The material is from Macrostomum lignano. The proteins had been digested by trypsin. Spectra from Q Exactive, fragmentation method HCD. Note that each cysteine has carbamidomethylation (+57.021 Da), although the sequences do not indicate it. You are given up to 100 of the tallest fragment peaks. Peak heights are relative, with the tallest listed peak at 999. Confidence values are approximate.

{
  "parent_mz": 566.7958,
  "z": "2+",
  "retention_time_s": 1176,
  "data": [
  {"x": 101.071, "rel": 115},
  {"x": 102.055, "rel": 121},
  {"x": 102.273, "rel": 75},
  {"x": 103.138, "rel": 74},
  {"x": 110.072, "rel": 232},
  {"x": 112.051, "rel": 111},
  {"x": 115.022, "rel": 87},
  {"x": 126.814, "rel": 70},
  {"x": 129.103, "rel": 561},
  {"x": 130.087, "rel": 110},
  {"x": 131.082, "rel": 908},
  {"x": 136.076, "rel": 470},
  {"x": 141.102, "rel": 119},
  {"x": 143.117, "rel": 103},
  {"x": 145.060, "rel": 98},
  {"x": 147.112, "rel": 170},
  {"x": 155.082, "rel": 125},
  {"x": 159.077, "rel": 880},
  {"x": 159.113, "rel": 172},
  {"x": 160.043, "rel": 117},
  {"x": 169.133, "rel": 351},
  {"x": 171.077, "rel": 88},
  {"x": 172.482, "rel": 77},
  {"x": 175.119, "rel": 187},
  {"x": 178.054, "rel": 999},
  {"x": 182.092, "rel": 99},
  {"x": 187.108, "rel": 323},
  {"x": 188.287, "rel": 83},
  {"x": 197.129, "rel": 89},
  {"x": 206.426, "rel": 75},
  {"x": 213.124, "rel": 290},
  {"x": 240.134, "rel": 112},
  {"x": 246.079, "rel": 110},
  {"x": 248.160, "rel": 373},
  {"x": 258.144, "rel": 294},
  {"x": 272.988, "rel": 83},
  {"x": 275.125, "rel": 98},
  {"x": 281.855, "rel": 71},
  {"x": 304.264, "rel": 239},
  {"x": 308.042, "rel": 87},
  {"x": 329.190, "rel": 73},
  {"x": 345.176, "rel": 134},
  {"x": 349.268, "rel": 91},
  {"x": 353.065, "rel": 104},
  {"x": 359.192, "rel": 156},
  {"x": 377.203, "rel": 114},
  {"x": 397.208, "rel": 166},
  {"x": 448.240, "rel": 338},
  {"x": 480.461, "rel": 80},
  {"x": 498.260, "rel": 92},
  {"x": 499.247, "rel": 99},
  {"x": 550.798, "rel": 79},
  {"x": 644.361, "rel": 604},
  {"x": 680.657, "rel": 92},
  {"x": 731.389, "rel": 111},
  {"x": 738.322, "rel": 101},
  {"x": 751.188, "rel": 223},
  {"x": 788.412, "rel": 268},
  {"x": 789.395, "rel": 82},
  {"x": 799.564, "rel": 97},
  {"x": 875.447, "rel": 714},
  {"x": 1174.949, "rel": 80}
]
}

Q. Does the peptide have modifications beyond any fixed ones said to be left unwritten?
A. Negative.

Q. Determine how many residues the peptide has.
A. It contains 12 residues.

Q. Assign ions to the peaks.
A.
ion	m/z
a2	131.082
b2	159.077
y9	875.447
y6	644.361
y1-H2O	129.103
y2	248.160
internal PV-CO	169.133
y4	448.240
internal VS	187.108
b3	258.144
y8	788.412
internal VS-CO	159.113
y1	147.112
internal PVAE	397.208
y3-H2O	359.192
b4	345.176
imm(E)	102.055
y3	377.203
b3-H2O	240.134
y7	731.389
y1-NH3	130.087
internal SG	145.060
internal PV	197.129

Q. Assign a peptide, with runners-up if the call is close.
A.
1. SAVSGSPVAETK, probability 0.99

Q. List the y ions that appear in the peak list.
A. y1, y2, y3, y4, y6, y7, y8 and y9.